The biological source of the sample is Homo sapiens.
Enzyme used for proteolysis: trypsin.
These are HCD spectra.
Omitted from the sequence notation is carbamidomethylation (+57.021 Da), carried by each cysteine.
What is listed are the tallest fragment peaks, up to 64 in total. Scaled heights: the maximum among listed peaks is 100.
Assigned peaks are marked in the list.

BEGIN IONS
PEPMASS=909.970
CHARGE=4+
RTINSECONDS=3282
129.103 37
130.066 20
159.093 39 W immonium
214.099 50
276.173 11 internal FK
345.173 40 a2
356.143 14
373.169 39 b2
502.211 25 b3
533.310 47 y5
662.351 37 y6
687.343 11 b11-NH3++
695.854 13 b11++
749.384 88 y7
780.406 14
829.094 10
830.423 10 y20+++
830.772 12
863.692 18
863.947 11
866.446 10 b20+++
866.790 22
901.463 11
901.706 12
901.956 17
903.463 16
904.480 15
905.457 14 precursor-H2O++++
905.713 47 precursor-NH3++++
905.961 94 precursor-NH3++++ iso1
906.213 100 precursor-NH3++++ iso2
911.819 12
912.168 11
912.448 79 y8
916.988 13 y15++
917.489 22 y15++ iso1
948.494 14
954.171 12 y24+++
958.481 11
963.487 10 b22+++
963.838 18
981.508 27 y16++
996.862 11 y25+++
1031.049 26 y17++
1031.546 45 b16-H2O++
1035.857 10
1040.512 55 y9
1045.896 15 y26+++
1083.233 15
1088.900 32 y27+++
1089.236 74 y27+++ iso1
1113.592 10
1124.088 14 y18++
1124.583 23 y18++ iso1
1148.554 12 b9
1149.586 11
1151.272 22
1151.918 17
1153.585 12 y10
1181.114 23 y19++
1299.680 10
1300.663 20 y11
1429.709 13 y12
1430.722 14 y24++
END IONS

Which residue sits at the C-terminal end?
R = arginine.

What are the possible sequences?
* WWEFKQGSVKNWVEFKKEFLQYSEGTLSR: near certain, 99%

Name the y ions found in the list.
y5, y6, y7, y8, y9, y10, y11, y12, y15, y16, y17, y18, y19, y20, y24, y25, y26 and y27.

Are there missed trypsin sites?
Yes: after K5, K10, K16 and K17 (4 in all).

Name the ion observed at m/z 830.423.
Peak m/z 830.423 -> y20+++: the last 20 residues (KNWVEFKKEFLQYSEGTLSR), charge 3+.

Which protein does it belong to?
Activity-regulated cytoskeleton-associated protein (ARC, Q7LC44), residues 253 to 281.